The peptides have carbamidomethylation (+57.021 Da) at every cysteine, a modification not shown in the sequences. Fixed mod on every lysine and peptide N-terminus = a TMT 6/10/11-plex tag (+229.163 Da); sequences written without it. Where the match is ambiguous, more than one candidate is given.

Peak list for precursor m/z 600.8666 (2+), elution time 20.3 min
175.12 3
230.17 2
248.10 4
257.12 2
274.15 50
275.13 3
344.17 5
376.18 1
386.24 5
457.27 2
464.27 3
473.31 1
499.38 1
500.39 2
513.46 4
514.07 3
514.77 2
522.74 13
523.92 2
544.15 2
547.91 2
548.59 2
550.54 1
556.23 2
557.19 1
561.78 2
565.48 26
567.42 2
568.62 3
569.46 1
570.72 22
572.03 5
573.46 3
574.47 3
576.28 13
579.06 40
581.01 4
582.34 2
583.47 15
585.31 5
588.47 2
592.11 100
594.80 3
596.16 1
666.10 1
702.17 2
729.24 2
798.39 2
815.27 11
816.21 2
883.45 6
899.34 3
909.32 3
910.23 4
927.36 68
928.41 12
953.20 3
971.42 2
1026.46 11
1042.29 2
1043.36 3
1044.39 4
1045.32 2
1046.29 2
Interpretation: RLTPTEVR
Confidence: fair, 80%
Close rivals: none close
Fragment assignments: {"y1": 175.12, "y2": 274.15, "b1": 386.24, "b3-17": 583.47, "p-18^2": 592.11, "y7": 815.27, "y7 M+1": 816.21, "b6-18": 909.32, "b6": 927.36, "b6 M+1": 928.41, "b7": 1026.46}

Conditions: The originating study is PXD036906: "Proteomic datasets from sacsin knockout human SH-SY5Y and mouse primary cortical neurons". This sample is of Mus musculus origin. Peptides were produced with trypsin as the protease. Method used for fragmentation: CID. Expect fragment mass errors of up to 0.5 m/z.